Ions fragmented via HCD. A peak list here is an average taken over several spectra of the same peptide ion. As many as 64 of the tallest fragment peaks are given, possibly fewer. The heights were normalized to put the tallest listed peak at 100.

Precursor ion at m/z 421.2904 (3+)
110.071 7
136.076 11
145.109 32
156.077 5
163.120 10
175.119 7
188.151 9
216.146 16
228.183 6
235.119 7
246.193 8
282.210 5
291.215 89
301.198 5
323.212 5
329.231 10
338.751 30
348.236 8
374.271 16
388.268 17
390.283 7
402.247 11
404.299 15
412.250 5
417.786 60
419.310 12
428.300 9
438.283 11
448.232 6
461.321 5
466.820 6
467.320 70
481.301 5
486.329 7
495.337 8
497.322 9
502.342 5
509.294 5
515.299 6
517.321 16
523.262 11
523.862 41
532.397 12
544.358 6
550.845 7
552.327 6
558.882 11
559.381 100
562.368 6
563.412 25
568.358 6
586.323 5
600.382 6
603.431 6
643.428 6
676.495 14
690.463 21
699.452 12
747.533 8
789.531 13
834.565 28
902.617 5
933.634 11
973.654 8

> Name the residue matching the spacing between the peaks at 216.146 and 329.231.
The gap amounts to 113.085; the matching residue is leucine or isoleucine (L/I) at residue mass 113.084.

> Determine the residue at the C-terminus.
Lysine, symbol K.

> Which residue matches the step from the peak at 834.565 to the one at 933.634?
Observed difference: 99.069. Matching residue: valine (V). Residue mass: 99.068.

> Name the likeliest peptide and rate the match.
[iTRAQ4plex]-AIVSALK[iTRAQ4plex]K[iTRAQ4plex]
Estimated probability: 99%
Could also be: n/a

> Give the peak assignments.
145.11 -> intact tag | 188.15 -> a1 | 216.15 -> b1 | 282.21 -> y2^2 | 291.22 -> y1 | 329.23 -> b2 | 338.75 -> y3^2 | 374.27 -> y4^2 | 417.79 -> y5^2 | 428.30 -> b3 | 467.32 -> y6^2 | 486.33 -> b7^2 | 497.32 -> b4-H2O | 523.86 -> y7^2 | 544.36 -> internal-SALK[iTRAQ4plex] | 563.41 -> y2 | 568.36 -> b5-H2O | 676.50 -> y3 | 699.45 -> b6 | 747.53 -> y4 | 834.57 -> y5 | 933.63 -> y6

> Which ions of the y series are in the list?
y1, y2, y3, y4, y5, y6 and y7.

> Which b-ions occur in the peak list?
b1, b2, b3, b6 and b7.

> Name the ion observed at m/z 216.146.
What appears at m/z 216.146 is b1, namely the first residue (A), charge 1+.